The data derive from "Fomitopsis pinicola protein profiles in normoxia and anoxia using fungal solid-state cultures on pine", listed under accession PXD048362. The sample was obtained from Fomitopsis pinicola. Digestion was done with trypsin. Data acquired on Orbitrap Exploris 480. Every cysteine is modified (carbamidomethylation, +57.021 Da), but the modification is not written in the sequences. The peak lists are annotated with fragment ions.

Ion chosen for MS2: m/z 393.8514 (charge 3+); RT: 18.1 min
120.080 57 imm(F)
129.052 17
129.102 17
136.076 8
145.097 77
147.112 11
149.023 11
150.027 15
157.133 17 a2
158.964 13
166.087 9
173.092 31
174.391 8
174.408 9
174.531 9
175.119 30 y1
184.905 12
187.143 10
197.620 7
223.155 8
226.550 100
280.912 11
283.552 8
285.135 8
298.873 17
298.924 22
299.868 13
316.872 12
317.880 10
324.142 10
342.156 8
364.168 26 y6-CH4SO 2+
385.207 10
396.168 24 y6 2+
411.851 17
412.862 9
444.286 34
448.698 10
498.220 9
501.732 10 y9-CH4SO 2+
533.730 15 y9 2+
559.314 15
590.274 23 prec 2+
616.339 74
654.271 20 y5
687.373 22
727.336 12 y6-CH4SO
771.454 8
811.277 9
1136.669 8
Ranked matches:
#1 LAGFHCAM[Oxidation]TR (confidence 99%)
Chemical formula: C49H78N16O14S2
Matched intensity: 24%